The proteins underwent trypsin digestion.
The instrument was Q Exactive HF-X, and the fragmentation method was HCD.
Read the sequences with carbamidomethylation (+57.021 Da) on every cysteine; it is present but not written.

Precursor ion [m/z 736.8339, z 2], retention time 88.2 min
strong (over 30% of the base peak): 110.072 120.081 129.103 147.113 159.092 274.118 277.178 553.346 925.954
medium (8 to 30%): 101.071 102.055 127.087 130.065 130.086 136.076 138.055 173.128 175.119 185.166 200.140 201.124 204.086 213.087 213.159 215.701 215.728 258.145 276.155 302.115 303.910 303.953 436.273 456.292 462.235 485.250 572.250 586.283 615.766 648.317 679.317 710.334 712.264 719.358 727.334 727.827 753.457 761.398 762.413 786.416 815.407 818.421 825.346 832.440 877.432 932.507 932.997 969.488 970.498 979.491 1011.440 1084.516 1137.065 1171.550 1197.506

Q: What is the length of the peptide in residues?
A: It has 11 residues.

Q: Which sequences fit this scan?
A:
1) DWSDHALWWEK 99%

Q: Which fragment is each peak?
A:
147.113 y_1
276.155 y_2
462.235 y_3
648.317 y_4
761.398 y_5
832.440 y_6
969.488 y_7
485.250 y_7++
1084.516 y_8
1171.550 y_9
586.283 y_9++
679.317 y_10++
302.115 b_2
712.264 b_6
825.346 b_7
1011.440 b_8
1197.506 b_9
129.103 y_1-H2O
130.086 y_1-NH3
258.145 y_2-H2O
815.407 y_6-NH3
274.118 a_2
727.827 precursor-H2O++
102.055 imm. E
110.072 imm. H
159.092 imm. W
Likely also present: VTLEYRPVIDKTLNEADCATVPPAIR/4 at m/z 736.15, with y_1 175.119, b_2 201.124, y_4 456.292, y_5 553.346, y_7 753.457, b_6 762.413